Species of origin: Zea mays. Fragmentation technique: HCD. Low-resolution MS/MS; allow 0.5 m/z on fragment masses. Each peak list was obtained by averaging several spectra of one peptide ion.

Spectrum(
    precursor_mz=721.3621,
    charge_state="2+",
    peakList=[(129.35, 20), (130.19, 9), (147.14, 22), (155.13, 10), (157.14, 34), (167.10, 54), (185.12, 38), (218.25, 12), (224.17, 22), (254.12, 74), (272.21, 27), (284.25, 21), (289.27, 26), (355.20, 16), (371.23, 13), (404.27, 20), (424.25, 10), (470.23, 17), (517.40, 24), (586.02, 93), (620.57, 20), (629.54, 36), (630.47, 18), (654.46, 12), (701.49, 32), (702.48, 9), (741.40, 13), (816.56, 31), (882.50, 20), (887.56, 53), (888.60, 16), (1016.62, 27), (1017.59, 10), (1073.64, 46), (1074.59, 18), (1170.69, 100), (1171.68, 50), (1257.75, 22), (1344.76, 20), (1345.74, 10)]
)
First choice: PSSPGEADALLDAAK [0.99]
Calculated monoisotopic mass: 1440.7096 Da
Matched intensity: 85%
Order not shown by the fragments: none
Peak assignments: 147.14: y1, 218.25: y2, 289.27: y3, 404.27: y4, 517.40: y5, 630.47: y6, 701.49: y7, 816.56: y8, 887.56: y9, 1016.62: y10, 1073.64: y11, 1170.69: y12, 586.02: y12++, 1257.75: y13, 629.54: y13++, 1344.76: y14, 185.12: b2, 272.21: b3, 741.40: b8, 620.57: y13-H2O++, 167.10: b2-H2O, 254.12: b3-H2O, 157.14: a2, 702.48: y7 M+1, 888.60: y9 M+1, 1017.59: y10 M+1, 1074.59: y11 M+1, 1171.68: y12 M+1, 1345.74: y14 M+1